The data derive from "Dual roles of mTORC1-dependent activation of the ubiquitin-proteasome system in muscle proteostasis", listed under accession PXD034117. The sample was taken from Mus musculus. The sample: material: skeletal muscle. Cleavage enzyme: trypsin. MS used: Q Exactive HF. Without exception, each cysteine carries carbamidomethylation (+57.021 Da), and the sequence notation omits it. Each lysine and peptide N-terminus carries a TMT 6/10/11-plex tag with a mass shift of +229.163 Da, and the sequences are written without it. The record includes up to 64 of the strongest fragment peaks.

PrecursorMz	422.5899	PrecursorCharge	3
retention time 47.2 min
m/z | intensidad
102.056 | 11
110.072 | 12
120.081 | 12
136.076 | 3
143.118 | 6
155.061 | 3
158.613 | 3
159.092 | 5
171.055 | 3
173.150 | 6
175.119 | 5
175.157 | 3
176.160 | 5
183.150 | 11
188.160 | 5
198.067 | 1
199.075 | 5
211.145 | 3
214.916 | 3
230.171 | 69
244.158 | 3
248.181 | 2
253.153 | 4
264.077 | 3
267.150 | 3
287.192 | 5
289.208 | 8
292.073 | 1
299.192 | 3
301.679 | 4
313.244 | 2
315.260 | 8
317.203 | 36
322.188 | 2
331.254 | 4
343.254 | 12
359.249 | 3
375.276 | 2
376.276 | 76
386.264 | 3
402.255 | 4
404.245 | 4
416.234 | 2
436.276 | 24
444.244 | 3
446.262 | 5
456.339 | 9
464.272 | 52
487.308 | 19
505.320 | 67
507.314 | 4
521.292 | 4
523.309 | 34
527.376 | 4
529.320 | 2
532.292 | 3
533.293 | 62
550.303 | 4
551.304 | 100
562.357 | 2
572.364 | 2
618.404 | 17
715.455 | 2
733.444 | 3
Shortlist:
  SFSPLEK, probability 0.99
Formula: C53[13C]8H98N10[15N]2O16
Calculated monoisotopic mass: 1264.7433 Da
Error: +3.6 ppm
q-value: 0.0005
Source protein: Sarcalumenin (Srl, Q7TQ48)
Residues: 157-163
Annotated peaks:
551.304 → b3
376.276 → y1
230.171 → whole tag
505.320 → y2
533.293 → b3-H2O
464.272 → b2
317.203 → b1
523.309 → a3
436.276 → a2
487.308 → y2-H2O
618.404 → y3
120.081 → immonium F
183.150 → internal PL-CO
102.056 → immonium E
289.208 → a1
446.262 → b2-H2O
211.145 → internal PL
359.249 → y1-NH3
244.158 → y2-H2O^2
715.455 → y4